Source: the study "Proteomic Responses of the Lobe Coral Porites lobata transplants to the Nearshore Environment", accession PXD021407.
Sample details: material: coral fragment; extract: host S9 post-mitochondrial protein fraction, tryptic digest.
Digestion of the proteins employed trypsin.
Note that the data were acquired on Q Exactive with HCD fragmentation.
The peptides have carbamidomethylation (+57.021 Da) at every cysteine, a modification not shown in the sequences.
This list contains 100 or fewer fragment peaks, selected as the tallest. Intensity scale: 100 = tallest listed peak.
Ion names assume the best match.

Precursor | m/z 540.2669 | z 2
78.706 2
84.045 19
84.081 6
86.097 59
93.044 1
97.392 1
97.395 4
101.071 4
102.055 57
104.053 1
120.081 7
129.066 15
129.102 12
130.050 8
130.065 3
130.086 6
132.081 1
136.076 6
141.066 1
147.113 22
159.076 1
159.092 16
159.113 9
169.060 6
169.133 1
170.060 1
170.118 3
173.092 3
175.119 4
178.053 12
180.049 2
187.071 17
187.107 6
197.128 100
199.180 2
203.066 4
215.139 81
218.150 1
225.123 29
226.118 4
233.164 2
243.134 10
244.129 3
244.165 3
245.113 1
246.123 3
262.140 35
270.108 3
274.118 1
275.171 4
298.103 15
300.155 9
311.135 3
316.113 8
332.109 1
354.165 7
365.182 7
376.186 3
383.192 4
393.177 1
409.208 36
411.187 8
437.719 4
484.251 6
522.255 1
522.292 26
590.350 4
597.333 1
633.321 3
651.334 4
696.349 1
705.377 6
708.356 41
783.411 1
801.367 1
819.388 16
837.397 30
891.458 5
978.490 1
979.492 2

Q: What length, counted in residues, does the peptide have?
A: Peptide length = 9 residues.

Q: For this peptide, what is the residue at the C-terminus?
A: Residue: lysine (K).

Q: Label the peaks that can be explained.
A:
84.05: imm. E-H2O
84.08: imm. K-NH3
86.10: imm. L/I
102.06: a1
120.08: imm. F
129.10: y1-H2O
130.09: y1-NH3
147.11: y1
159.08: int EG-CO
169.06: int EG-H2O
187.07: int EG
215.14: a2
225.12: b2-H2O
243.13: b2
244.13: y2-H2O
245.11: y2-NH3
262.14: y2
298.10: int EGE-H2O
300.16: int IEG
316.11: int EGE
354.17: b3-H2O
376.19: int LFD
409.21: y3
411.19: b4-H2O
522.29: y4
633.32: y5-H2O
651.33: y5
708.36: y6
819.39: y7-H2O
837.40: y7

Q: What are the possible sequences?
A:
#1 EIEGELFDK [near certain]
Likely interfering peptide: VSWDTTLGAK, charge 2, m/z 539.28; its peaks: b2 187.11, y2 218.15, y3 275.17, y6 590.35, y7 705.38, y8 891.46, y9 978.49